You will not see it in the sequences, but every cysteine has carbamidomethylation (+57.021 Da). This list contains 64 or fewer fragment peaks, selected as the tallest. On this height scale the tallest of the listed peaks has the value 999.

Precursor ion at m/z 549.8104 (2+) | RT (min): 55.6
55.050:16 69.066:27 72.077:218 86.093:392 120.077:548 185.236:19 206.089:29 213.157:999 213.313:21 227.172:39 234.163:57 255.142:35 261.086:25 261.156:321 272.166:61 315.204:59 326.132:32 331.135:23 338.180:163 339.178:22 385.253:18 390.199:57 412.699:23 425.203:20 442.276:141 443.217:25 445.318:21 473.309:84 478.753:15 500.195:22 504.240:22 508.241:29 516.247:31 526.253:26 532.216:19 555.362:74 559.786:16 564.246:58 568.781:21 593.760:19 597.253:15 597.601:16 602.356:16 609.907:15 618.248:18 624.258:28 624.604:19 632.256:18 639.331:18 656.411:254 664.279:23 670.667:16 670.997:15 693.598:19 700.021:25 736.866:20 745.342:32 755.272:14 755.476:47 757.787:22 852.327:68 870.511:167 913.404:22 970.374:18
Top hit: EVDVTLGLPR (confidence 0.99)
Modifications: none
Molecular formula: C48H83N13O16
Explained intensity: 18%
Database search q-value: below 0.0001
Neutral mass: 1097.606 Da
Labelled peaks:
- y6, 656.411
- y8, 870.511
- y4, 442.276
- y5, 555.362
- y7, 755.476
- y2-NH3, 255.142
- b3-H2O, 326.132
- b5-H2O, 526.253
- b4, 443.217
- b4-H2O, 425.203
- y3, 385.253
- b6-H2O, 639.331

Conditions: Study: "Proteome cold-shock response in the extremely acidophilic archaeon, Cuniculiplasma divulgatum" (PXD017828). This sample is of Cuniculiplasma divulgatum origin. Sample details: strain: S5 (JCM 30642T); material: cells; medium: modified DSMZ medium 88. Proteins were subjected to digestion with trypsin.